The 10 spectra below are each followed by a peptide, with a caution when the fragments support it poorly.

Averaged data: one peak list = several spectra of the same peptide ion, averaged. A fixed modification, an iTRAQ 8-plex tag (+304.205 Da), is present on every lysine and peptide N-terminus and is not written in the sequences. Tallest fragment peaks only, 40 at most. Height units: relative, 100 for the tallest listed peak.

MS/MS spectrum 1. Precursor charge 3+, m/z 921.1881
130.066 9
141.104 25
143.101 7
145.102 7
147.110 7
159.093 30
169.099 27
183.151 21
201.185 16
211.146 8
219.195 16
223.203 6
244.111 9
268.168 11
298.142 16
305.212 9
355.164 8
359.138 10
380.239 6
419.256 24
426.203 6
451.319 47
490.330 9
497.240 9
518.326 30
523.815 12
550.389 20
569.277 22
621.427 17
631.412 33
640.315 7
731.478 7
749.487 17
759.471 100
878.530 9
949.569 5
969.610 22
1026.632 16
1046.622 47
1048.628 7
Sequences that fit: {"NVLQPIGWDAFGLPAEGAAVK": "secure"}
Elemental formula: C114[13C]14H201N31[15N]2O34; Share of listed intensity explained: 89%; Cleavages seen: 13 of 20
Identified fragments: 141.104 -> int(PA-CO), 159.093 -> imm W, 169.099 -> int(PA), 183.151 -> int(PI-CO), 211.146 -> int(PI), 244.111 -> int(GW), 268.168 -> int(PIG), 298.142 -> int(PAE), 305.212 -> intact tag, 355.164 -> int(PAEG), 359.138 -> int(GWD), 419.256 -> b1, 426.203 -> int(PAEGA), 451.319 -> y1, 490.330 -> a2, 497.240 -> int(PAEGAA), 518.326 -> b2, 523.815 -> y8^2+, 550.389 -> y2, 569.277 -> int(PIGWD), 621.427 -> y3, 631.412 -> b3, 640.315 -> int(PIGWDA), 731.478 -> a4, 749.487 -> y5, 759.471 -> b4, 878.530 -> y6, 949.569 -> y7, 969.610 -> b6, 1026.632 -> b7, 1046.622 -> y8

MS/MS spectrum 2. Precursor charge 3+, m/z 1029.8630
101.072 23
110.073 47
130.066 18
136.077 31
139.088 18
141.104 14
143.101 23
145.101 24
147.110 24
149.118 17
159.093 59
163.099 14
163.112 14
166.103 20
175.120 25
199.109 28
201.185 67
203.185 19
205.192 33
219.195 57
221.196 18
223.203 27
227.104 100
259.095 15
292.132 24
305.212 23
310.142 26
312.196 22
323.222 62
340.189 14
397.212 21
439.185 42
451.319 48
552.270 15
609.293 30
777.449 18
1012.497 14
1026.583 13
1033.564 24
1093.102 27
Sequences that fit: {"Q[Gln->pyro-Glu]TPEIGYMPGHLTWYFGEELK": "uncertain"}
Identified fragments: 110.073 -> imm H, 136.077 -> imm Y, 159.093 -> imm W, 305.212 -> intact tag, 451.319 -> y1, 1026.583 -> y6

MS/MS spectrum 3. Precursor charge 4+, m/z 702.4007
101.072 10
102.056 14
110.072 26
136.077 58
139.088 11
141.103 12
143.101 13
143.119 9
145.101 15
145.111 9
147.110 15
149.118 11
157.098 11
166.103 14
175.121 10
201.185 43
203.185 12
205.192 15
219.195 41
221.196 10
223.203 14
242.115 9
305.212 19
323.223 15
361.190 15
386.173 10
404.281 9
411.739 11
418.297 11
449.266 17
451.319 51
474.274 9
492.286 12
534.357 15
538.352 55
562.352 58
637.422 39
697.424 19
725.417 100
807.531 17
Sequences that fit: {"SGLYPPPSLPSGLGTEAAGIVSK": "probable"}
Elemental formula: C113[13C]14H208N30[15N]2O38; Share of listed intensity explained: 56%; Cleavages seen: 7 of 22
Identified fragments: 102.056 -> imm E, 136.077 -> imm Y, 242.115 -> int(PSG), 305.212 -> intact tag, 449.266 -> b2, 451.319 -> y1, 492.286 -> int(PPPSL), 534.357 -> a3, 538.352 -> y2, 562.352 -> b3, 637.422 -> y3, 697.424 -> a4, 725.417 -> b4, 807.531 -> y5

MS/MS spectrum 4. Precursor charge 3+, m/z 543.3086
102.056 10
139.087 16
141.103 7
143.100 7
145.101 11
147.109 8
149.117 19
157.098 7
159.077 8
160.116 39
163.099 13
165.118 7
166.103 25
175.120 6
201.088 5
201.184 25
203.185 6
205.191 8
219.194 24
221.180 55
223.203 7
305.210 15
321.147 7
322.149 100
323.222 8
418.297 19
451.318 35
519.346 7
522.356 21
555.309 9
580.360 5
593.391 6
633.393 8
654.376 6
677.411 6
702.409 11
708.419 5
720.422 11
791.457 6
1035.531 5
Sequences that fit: {"LTGGSAEDAAK": "secure"}
Elemental formula: C55[13C]14H118N18[15N]2O24; Share of listed intensity explained: 26%; Cleavages seen: 9 of 10
Identified fragments: 102.056 -> imm E, 305.210 -> intact tag, 418.297 -> b1, 451.318 -> y1, 519.346 -> b2, 522.356 -> y2, 593.391 -> y3, 633.393 -> b4, 702.409 -> b5-H2O, 708.419 -> y4, 720.422 -> b5, 791.457 -> b6, 1035.531 -> b8

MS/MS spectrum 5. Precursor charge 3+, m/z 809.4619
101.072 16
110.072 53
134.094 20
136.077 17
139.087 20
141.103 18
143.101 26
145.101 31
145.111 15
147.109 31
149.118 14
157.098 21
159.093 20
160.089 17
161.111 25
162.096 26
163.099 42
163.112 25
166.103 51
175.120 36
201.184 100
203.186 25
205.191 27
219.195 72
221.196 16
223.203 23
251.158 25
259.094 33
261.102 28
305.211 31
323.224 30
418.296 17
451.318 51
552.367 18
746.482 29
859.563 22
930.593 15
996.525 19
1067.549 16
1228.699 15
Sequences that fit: {"NITILATGGTIAGGGDSATK": "probable"}
Elemental formula: C90[13C]14H180N28[15N]2O35; Share of listed intensity explained: 14%; Cleavages seen: 5 of 19
Identified fragments: 305.211 -> intact tag, 451.318 -> y1, 552.367 -> y2, 859.563 -> b5, 930.593 -> b6, 996.525 -> y8

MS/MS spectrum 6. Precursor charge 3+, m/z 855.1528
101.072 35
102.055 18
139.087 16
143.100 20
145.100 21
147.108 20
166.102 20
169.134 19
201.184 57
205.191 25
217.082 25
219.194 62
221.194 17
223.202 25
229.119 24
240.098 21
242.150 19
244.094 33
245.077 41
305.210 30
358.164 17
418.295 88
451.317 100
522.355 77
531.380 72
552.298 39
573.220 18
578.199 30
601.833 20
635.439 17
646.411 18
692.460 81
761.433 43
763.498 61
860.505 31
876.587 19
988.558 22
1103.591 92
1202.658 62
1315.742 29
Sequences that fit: {"LIN[Deamidated]DVQDVLDEQLAGLAK": "secure"}
Elemental formula: C99[13C]14H191N27[15N]2O37; Share of listed intensity explained: 71%; Cleavages seen: 15 of 17
Identified fragments: 101.072 -> imm Q, 102.055 -> imm E, 217.082 -> int(DE-CO), 229.119 -> int(IN[Deamidated]), 242.150 -> int(QL), 244.094 -> int(QD), 245.077 -> int(DE), 305.210 -> intact tag, 358.164 -> int(LDE), 418.295 -> b1, 451.317 -> y1, 522.355 -> y2, 531.380 -> b2, 635.439 -> y3, 646.411 -> b3, 692.460 -> y4, 761.433 -> b4, 763.498 -> y5, 860.505 -> b5, 876.587 -> y6, 988.558 -> b6, 1103.591 -> b7, 1202.658 -> b8, 1315.742 -> b9

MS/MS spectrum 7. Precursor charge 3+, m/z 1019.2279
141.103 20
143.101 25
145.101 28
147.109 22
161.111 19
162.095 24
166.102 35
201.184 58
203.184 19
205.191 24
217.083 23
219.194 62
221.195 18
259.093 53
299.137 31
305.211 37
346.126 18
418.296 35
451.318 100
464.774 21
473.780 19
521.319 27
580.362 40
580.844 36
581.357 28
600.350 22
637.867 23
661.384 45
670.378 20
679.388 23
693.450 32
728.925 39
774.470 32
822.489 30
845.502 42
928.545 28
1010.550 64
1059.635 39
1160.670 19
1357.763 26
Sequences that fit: {"LQDIATLTGGTVISEEIGMELEK": "secure"}
Elemental formula: C119[13C]14H227N31[15N]2O45S; Share of listed intensity explained: 51%; Cleavages seen: 10 of 22
Identified fragments: 217.083 -> int(SE), 259.093 -> int(EE), 305.211 -> intact tag, 346.126 -> int(SEE), 418.296 -> b1, 451.318 -> y1, 580.362 -> y2, 581.357 -> y2 M+1, 661.384 -> b3, 693.450 -> y3, 774.470 -> b4, 822.489 -> y4, 845.502 -> b5, 928.545 -> b6-H2O, 1010.550 -> y6, 1059.635 -> b7, 1357.763 -> b11-H2O

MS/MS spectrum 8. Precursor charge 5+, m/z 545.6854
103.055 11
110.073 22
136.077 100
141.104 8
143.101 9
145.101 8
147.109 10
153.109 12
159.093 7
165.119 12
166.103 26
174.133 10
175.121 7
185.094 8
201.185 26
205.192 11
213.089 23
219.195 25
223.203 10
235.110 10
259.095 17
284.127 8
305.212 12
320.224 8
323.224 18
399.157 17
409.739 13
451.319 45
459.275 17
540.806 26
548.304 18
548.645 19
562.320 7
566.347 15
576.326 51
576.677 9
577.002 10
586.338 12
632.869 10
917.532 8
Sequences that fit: {"RLDEVYALYADPDADFDK": "probable"}
Elemental formula: C109[13C]14H186N28[15N]2O39; Share of listed intensity explained: 52%; Cleavages seen: 7 of 17
Identified fragments: 136.077 -> imm Y, 185.094 -> int(DP-CO), 213.089 -> int(DP), 235.110 -> int(YA), 284.127 -> int(ADP), 305.212 -> intact tag, 399.157 -> int(ADPD), 409.739 -> b4^2+, 451.319 -> y1, 459.275 -> b5^2+, 540.806 -> b6^2+, 566.347 -> y2, 576.326 -> b7^2+, 632.869 -> b8^2+, 917.532 -> b5

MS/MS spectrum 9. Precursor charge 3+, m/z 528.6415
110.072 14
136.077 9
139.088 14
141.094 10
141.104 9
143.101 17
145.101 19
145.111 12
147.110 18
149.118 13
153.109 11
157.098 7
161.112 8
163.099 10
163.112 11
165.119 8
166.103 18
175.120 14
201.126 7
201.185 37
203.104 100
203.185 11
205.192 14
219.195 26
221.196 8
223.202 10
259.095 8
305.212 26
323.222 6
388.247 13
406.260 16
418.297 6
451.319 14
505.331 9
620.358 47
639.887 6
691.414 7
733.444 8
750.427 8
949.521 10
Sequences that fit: {"TVDLTDKPS": "secure"}
Elemental formula: C55[13C]14H118N16[15N]2O23; Share of listed intensity explained: 37%; Cleavages seen: 7 of 8
Identified fragments: 203.104 -> y2, 305.212 -> intact tag, 406.260 -> b1, 505.331 -> b2, 620.358 -> b3, 691.414 -> b7^2+, 733.444 -> b4, 750.427 -> y4, 949.521 -> b6

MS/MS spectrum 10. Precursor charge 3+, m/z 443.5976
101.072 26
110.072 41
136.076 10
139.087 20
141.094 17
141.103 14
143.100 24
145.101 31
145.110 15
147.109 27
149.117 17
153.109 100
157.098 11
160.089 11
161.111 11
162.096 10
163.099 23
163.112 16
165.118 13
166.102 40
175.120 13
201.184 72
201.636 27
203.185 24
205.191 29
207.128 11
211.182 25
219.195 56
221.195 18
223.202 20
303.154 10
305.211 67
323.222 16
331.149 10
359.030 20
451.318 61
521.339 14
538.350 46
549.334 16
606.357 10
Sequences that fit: {"PFGGQSK": "probable"}
Elemental formula: C46[13C]14H97N15[15N]2O16; Share of listed intensity explained: 23%; Cleavages seen: 4 of 6
Identified fragments: 101.072 -> imm Q, 305.211 -> intact tag, 451.318 -> y1, 521.339 -> a2, 538.350 -> y2, 549.334 -> b2, 606.357 -> b3

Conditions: Biological source: Escherichia coli. Fragmentation = HCD.